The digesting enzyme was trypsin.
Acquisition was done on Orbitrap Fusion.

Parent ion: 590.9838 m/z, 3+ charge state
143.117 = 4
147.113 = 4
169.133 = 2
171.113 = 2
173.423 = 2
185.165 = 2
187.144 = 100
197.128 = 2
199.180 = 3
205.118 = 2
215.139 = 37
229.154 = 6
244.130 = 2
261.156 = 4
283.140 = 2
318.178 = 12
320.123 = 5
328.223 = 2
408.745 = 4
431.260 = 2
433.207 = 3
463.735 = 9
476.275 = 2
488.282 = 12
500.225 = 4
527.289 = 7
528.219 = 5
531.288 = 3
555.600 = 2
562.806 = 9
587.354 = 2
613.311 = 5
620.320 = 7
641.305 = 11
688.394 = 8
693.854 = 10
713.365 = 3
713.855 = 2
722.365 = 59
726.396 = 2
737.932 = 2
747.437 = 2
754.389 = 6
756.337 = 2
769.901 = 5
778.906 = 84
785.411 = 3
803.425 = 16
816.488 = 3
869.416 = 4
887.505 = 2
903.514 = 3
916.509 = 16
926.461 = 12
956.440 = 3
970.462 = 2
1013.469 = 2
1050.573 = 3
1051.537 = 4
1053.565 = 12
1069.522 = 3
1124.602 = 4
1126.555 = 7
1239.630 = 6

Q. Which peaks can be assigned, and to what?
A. {"a2": 187.14, "y15++": 778.91, "y14++": 722.37, "b2": 215.14, "y8": 803.43, "y9": 916.51, "y3": 318.18, "y5": 488.28, "y10": 1053.57, "y13++": 693.85, "y11++": 562.81, "y7": 688.39, "y12++": 620.32, "y10++": 527.29, "y12": 1239.63, "y15-H2O++": 769.90, "GFD internal": 320.12, "y2": 261.16, "y11": 1124.60, "IG-CO internal": 143.12, "y1": 147.11, "IGFD internal": 433.21, "y14-H2O++": 713.37, "y8-H2O": 785.41, "y6": 587.35, "y14-NH3++": 713.86, "b3": 328.22, "IG internal": 171.11, "y2-NH3": 244.13, "y4": 431.26, "b2-H2O": 197.13}

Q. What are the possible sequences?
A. TLIGFDAHIDTVGIGNK [0.99]

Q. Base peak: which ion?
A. The signal at m/z 187.144 is annotated a2: the first 2 residues (TL), charge 1+, minus CO.

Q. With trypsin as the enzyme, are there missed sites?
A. It has none.

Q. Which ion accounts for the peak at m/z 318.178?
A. Identity of m/z 318.178: y3 - the last 3 residues (GNK), charge 1+.